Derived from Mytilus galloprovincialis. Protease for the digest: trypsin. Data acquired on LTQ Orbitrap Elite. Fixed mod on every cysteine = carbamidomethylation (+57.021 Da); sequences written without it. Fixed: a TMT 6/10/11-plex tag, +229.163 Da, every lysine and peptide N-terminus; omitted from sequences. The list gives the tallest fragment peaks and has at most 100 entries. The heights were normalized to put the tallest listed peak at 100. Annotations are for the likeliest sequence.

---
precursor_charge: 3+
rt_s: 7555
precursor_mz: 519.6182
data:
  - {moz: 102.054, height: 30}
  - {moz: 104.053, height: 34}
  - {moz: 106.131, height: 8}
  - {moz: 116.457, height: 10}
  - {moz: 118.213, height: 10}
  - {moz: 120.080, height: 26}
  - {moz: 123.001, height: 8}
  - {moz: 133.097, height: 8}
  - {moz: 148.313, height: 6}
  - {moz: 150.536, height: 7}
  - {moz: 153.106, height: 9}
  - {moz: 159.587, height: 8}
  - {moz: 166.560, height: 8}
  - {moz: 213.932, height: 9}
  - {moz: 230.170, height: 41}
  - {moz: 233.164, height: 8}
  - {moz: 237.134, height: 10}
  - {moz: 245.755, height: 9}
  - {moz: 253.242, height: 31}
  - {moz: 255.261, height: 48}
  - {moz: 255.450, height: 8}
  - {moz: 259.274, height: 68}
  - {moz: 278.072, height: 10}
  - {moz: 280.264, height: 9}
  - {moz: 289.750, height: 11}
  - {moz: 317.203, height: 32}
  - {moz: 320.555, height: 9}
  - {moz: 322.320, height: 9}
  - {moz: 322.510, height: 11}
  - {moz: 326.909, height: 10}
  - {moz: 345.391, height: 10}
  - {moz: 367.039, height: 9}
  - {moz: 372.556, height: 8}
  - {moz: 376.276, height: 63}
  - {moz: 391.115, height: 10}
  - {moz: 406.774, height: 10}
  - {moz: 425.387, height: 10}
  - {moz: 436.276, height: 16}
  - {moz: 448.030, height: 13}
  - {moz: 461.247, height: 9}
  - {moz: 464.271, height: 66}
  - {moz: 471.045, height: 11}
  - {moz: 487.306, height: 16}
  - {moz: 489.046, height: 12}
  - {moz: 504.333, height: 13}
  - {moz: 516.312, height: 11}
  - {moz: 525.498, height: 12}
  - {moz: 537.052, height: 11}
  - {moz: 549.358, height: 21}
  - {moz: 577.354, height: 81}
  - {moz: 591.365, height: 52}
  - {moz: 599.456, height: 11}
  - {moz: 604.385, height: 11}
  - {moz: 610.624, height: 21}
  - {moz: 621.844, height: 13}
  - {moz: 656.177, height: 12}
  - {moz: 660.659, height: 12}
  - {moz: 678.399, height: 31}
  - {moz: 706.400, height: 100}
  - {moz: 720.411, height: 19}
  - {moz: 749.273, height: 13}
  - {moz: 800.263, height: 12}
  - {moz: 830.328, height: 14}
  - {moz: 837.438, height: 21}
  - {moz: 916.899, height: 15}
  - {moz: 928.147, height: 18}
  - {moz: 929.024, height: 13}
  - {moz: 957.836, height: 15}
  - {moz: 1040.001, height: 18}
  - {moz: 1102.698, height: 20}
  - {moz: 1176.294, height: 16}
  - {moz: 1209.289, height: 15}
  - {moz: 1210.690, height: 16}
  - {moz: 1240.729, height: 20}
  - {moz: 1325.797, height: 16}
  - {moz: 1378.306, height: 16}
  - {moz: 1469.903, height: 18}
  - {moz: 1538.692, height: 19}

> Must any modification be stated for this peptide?
Negative.

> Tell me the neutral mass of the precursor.
1555.833 Da, which is the difference m/z − 1.00728 multiplied by 3.

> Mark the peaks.
706.400 = b4, 577.354 = b3, 464.271 = b2, 376.276 = y1, 591.365 = y3, 230.170 = whole tag, 104.053 = imm(M), 317.203 = b1, 678.399 = a4, 102.054 = imm(E), 120.080 = imm(F), 837.438 = b5, 549.358 = a3, 720.411 = y4, 487.306 = y2-NH3, 436.276 = a2, 504.333 = y2

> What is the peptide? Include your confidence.
SFLEMESQK
Reliability: 0.99